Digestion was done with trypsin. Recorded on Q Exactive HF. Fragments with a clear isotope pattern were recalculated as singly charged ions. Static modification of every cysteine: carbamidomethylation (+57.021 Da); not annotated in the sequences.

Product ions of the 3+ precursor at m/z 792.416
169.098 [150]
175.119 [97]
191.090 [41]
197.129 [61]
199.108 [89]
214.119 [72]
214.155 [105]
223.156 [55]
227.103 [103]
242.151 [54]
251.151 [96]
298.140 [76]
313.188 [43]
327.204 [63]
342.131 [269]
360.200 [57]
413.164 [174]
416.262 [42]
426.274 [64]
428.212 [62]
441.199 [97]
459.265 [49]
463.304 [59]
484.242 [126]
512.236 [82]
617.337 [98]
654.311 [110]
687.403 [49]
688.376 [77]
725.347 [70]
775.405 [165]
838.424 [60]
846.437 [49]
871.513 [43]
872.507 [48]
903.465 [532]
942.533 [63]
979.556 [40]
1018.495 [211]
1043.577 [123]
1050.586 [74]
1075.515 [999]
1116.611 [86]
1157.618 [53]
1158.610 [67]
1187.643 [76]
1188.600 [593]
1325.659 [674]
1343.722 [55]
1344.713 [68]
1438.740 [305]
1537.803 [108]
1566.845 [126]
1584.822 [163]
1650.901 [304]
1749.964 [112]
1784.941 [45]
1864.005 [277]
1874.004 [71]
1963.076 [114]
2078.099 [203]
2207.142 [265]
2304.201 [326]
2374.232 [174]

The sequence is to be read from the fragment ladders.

The precursor sits at m/z 792.416 with charge 3+, so the neutral mass is 2374.226 Da.

y fragments, read from the C-terminus, starting with one water and one proton (19.018):
y1 175.119: +156.101 = R
y(n) 360.200: +185.081 = possibly A + N, or G + Q
y(n) 459.265: +99.065 = V
y(n) 617.337: +158.072 = possibly A + S, or G + T
y(n) 688.376: +71.039 = A
y(n) 775.405: +87.029 = S
y(n) 846.437: +71.032 = A
y(n) 903.465: +57.028 = G
y(n) 1018.495: +115.030 = possibly D
y(n) 1075.515: +57.020 = G
y(n) 1188.600: +113.085 = L/I
y(n) 1325.659: +137.059 = H
y(n) 1438.740: +113.081 = L/I
y(n) 1537.803: +99.063 = V
y(n) 1650.901: +113.098 = L/I
y(n) 1749.964: +99.063 = V
y(n) 1864.005: +114.041 = N
y(n) 1963.076: +99.071 = V
y(n) 2078.099: +115.023 = D
y(n) 2207.142: +129.043 = E
y(n) 2304.201: +97.059 = P
Mass difference, last y ion to MH+: 71.03 = A

Starting from a proton (1.007), the b series reads from the N-terminus:
b2 169.098: +168.091 = possibly A + P
b3 298.140: +129.042 = E
b4 413.164: +115.024 = D
b5 512.236: +99.072 = V
b7 725.347: +213.111 = possibly G + R, or N + V
b8 838.424: +113.077 = L/I
b10 1050.586: +212.162 = possibly L/I + V
b11 1187.643: +137.057 = H

Result: APEDVNVLVLHLG[115.030 Da]GASA[158.072 Da]V[185.081 Da]R, incomplete where a mass is shown. Leu and Ile weigh the same, so both are written L.

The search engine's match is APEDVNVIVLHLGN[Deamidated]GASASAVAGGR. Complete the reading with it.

N[Deamidated] accounts for the 115.030 gap (calc. 115.027).
SA accounts for the 158.072 gap (calc. 158.069).
AGG accounts for the 185.081 gap (calc. 185.080).
Whole peptide: calculated 2374.224 Da, measured 2374.226.

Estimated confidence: secure, 99%
What each peak is: 169.10: b2, 175.12: y1, 199.11: PE-CO internal, 214.12: VN internal, 223.16: LH-CO internal, 227.10: PE internal, 242.15: AVA internal, 251.15: LH internal, 298.14: b3, 313.19: VNV internal, 327.20: NVI internal, 342.13: PED internal, 360.20: y4, 413.16: b4, 426.27: VNVI internal, 428.21: DVNV internal, 441.20: PEDV internal, 459.27: y5, 463.30: IVLH internal, 484.24: a5, 512.24: b5, 617.34: y7, 654.31: PEDVNV internal, 688.38: y8, 725.35: b7, 775.41: y9, 838.42: b8, 846.44: y10, 903.47: y11, 1018.50: y12, 1050.59: b10, 1075.52: y13, 1187.64: b11, 1188.60: y14, 1325.66: y15, 1438.74: y16, 1537.80: y17, 1650.90: y18, 1749.96: y19, 1864.01: y20, 1963.08: y21, 2078.10: y22, 2207.14: y23, 2304.20: y24